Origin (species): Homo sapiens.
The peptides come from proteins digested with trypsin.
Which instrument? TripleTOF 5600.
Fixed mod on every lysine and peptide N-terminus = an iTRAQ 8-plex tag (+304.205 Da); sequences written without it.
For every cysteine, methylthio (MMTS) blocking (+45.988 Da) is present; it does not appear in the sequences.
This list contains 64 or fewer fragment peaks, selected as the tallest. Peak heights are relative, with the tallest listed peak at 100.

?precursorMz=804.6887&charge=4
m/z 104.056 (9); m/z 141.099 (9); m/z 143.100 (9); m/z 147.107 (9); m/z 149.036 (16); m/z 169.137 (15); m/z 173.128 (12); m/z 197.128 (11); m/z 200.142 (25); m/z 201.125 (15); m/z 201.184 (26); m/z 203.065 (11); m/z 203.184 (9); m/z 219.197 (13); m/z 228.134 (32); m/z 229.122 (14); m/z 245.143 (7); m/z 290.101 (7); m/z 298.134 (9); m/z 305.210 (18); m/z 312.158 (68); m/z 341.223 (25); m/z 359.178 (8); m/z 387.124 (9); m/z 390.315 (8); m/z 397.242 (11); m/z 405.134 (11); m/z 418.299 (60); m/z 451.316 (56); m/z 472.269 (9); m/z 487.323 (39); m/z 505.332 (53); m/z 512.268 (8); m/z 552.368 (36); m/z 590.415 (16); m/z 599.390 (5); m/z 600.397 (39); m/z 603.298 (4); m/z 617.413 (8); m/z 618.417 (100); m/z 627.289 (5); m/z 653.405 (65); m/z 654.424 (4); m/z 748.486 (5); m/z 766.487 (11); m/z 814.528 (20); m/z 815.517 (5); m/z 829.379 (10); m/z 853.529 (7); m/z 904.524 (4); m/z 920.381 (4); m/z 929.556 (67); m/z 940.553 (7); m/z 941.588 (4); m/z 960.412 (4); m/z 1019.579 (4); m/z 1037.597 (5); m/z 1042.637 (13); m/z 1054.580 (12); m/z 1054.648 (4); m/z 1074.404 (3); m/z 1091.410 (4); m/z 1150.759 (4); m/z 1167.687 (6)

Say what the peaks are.
internal-PV (197.128); internal-SD (203.065); internal-LN (228.134); intact tag (305.210); internal-SIPV (397.242); b1 (418.299); y1 (451.316); b2-H2O (487.323); b2 (505.332); internal-PVDIS (512.268); y2 (552.368); a3 (590.415); b3-H2O (600.397); b3 (618.417); y3 (653.405); y4-H2O (748.486); y4 (766.487); b5 (814.528); y5 (853.529); b6 (929.556); y6 (940.553); y7-NH3 (1037.597); b7 (1042.637); y8 (1167.687)

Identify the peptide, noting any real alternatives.
ISIPVDISDSDMMLNIINSSITTK - high, 99%

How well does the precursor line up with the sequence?
The mass error is -1.0 ppm, as the calculated m/z is 804.6895.

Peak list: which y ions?
y1, y2, y3, y4, y5, y6 and y8.